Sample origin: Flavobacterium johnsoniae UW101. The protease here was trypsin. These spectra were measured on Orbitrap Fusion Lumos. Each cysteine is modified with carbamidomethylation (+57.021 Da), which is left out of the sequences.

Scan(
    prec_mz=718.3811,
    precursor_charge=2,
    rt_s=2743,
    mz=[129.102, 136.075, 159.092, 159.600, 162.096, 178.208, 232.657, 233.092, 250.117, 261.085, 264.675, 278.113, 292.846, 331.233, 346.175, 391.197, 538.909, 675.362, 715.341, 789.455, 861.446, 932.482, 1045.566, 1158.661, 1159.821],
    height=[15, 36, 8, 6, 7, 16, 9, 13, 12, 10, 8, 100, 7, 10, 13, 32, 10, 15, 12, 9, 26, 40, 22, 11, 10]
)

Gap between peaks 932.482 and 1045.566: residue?
The observed gap, 113.084, agrees with the residue mass of leucine or isoleucine (L/I), 113.084.

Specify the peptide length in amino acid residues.
12 residues in total.

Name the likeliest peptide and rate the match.
YNIIAWSQELAK (prob. 99%)

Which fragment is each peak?
* 129.102 = y1-H2O
* 136.075 = imm. Y
* 159.092 = imm. W
* 250.117 = a2
* 261.085 = b2-NH3
* 278.113 = b2
* 331.233 = y3
* 391.197 = b3
* 675.362 = y6
* 861.446 = y7
* 932.482 = y8
* 1045.566 = y9

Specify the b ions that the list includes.
b2 and b3.